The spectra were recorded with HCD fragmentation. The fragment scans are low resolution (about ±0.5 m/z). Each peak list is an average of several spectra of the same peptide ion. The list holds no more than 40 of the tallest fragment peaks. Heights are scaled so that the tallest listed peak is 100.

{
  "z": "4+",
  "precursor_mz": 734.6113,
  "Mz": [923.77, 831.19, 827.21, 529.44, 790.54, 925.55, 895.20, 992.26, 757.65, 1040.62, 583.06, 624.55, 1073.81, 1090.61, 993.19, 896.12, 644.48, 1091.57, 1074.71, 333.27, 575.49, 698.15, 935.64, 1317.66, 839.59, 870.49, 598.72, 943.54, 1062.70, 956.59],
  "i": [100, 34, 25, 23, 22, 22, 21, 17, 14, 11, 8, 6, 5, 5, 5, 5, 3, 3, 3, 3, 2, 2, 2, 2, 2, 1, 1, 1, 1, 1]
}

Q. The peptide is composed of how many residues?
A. 25 residues long.

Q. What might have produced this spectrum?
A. RPFELFYHGQFDDSRPSNNVPVTGR (0.99)

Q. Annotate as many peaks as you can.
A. [(333.27, "y3"), (529.44, "y5"), (757.65, "y14^2+"), (790.54, "b6"), (827.21, "b13^2+"), (831.19, "y15^2+"), (895.20, "y16^2+"), (923.77, "y17^2+"), (925.55, "y9-18 or a7"), (943.54, "y9"), (992.26, "y18^2+"), (1040.62, "y10"), (1073.81, "y19^2+"), (1090.61, "b8"), (1091.57, "b8 iso1")]

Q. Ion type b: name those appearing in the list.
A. b6, b8 and b13.

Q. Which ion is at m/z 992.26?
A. That's y18^2+ at m/z 992.26, in other words the last 18 residues (HGQFDDSRPSNNVPVTGR), charge 2+.